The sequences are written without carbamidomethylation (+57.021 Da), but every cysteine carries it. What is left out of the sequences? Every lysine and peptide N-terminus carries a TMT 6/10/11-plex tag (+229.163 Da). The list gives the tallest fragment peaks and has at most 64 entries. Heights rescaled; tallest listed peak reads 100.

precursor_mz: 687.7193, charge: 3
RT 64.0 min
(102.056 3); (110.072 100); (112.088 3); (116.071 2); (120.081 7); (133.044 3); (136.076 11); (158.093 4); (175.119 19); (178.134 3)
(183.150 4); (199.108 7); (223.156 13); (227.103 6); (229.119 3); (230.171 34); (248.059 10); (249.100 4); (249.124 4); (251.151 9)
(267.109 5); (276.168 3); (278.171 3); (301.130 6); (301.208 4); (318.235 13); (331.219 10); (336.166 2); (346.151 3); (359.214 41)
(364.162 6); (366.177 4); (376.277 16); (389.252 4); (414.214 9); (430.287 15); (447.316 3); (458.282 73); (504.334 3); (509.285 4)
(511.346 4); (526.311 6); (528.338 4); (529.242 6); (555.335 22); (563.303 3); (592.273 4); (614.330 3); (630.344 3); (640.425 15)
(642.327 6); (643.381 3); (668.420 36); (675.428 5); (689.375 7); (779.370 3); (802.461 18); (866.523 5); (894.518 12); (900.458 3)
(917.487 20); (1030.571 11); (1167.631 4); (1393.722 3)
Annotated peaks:
ion	m/z
y1	175.12
y2	276.17
y3	389.25
y4	526.31
y5	689.38
y6	802.46
y7	917.49
y8	1030.57
y9	1167.63
y11	1393.72
b1	359.21
b2	458.28
b3	555.34
b4	668.42
b6	894.52
b9^2	630.34
y1-NH3	158.09
y4-NH3	509.29
y7-NH3	900.46
a1	331.22
a2	430.29
a4	640.43
a6	866.52
PE-CO internal	199.11
HI-CO internal	223.16
PE internal	227.10
ID internal	229.12
EH-H2O internal	249.10
HI internal	251.15
EH internal	267.11
YH internal	301.13
PEH-H2O internal	346.15
PEH internal	364.16
HID internal	366.18
IYH internal	414.21
DIYH internal	529.24
PEHID internal	592.27
immonium E	102.06
immonium H	110.07
immonium R-NH3	112.09
immonium Y	136.08
whole tag	230.17
Shortlist: {"EVPIPEHIDIYHLTR": "near certain"}
Mods: only the fixed ones
Calculated monoisotopic mass: 2060.1258 Da
Mass error: +5.0 ppm
Matched intensity: 84%
Cleavages seen: 13 of 14
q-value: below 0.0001
Protein match: ATP-binding cassette sub-family F member 2 (Abcf2, Q99LE6)
Protein positions: 140-154
Taxon: Mus musculus
Stretches of unproven order: P5-E6

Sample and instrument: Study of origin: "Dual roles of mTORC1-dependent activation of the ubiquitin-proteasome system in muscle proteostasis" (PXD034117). Sample: Mus musculus. Conditions of this sample: material: skeletal muscle. Proteolytic enzyme: trypsin. Analysis was carried out on Q Exactive HF.